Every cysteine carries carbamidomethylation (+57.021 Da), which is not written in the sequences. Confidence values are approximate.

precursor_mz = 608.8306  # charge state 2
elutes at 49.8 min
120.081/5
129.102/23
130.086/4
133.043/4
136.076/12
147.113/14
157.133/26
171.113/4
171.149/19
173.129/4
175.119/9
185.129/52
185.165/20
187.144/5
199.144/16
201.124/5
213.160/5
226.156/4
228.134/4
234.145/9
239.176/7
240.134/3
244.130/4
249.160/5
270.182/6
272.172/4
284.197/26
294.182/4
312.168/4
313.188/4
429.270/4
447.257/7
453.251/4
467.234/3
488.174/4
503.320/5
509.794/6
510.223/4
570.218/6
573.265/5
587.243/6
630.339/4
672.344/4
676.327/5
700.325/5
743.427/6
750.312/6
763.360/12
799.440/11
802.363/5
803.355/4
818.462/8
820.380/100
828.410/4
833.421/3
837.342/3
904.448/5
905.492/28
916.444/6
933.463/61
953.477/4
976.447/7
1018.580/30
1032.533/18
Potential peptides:
  ALVIGSNDNVSK - 0.99
Molecular formula: C51H89N15O19; Monoisotopic mass: 1215.6459 Da; Precursor error: +0.6 ppm; Share of listed intensity explained: 58%; Cleavages seen: 8 of 11; Protein match: Aminoacyl-transfer RNA synthetases class-II family profile domain-containing protein (g.19990, A0A1B6GND1); Position in protein: 371-382; Measured neutral mass: 1215.647 Da
Fragment assignments:
120.081/5 "n/a"
129.102/23 "y1-H2O"
130.086/4 "y1-NH3"
133.043/4 "n/a"
136.076/12 "n/a"
147.113/14 "y1"
157.133/26 "a2"
171.113/4 "internal IG"
171.149/19 "n/a"
173.129/4 "n/a"
175.119/9 "n/a"
185.129/52 "b2"
185.165/20 "internal LV-CO"
187.144/5 "n/a"
199.144/16 "n/a"
201.124/5 "n/a"
213.160/5 "internal LV"
226.156/4 "n/a"
228.134/4 "n/a"
234.145/9 "y2"
239.176/7 "n/a"
240.134/3 "n/a"
244.130/4 "n/a"
249.160/5 "n/a"
270.182/6 "internal VIG"
272.172/4 "n/a"
284.197/26 "b3"
294.182/4 "n/a"
312.168/4 "n/a"
313.188/4 "n/a"
429.270/4 "n/a"
447.257/7 "y4"
453.251/4 "n/a"
467.234/3 "y9^2"
488.174/4 "n/a"
503.320/5 "n/a"
509.794/6 "n/a"
510.223/4 "n/a"
570.218/6 "n/a"
573.265/5 "n/a"
587.243/6 "n/a"
630.339/4 "n/a"
672.344/4 "n/a"
676.327/5 "y6"
700.325/5 "n/a"
743.427/6 "n/a"
750.312/6 "n/a"
763.360/12 "y7"
799.440/11 "n/a"
802.363/5 "y8-H2O"
803.355/4 "y8-NH3"
818.462/8 "n/a"
820.380/100 "y8"
828.410/4 "n/a"
833.421/3 "n/a"
837.342/3 "n/a"
904.448/5 "n/a"
905.492/28 "n/a"
916.444/6 "y9-NH3"
933.463/61 "y9"
953.477/4 "n/a"
976.447/7 "n/a"
1018.580/30 "n/a"
1032.533/18 "y10"
Probably mixed in: VVLSSIDKVEK, charge 2, m/z 608.86; its peaks: b2 199.144, y4 503.320, y7 818.462, y8 905.492, y9 1018.580

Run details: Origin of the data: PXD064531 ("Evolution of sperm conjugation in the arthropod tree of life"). Experimental condition: organism: Cuerna striata; material: spermatostyles (pooled from several males); extract: SDS-PAGE gel slice, in-gel tryptic digest; fraction: gel slice 2. Protease: trypsin. Recorded on Orbitrap Fusion Lumos.